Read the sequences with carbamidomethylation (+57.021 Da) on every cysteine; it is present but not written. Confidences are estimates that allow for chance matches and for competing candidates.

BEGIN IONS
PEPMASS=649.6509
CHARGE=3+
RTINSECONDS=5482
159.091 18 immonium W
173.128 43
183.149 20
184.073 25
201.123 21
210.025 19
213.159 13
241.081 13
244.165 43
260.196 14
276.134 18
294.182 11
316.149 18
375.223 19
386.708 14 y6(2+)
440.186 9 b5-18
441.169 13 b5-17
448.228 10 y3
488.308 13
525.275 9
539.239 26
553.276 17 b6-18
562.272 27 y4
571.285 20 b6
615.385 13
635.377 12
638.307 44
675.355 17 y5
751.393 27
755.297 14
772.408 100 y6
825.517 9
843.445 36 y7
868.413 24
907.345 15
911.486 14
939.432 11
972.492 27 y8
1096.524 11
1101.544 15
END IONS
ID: QNSAGIFQEEAPINSWR (0.99)
Modifications: none
Chemical formula: C85H127N25O28
Monoisotopic mass: 1945.9282 Da
Matched intensity: 37%
Bond coverage: 7 of 16
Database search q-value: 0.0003
Neutral mass: 1945.931 Da

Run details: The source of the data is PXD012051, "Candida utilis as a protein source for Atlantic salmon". Sample origin: Salmo salar. Recorded for this sample: material: blood plasma. Digested with trypsin. The instrument was Q Exactive.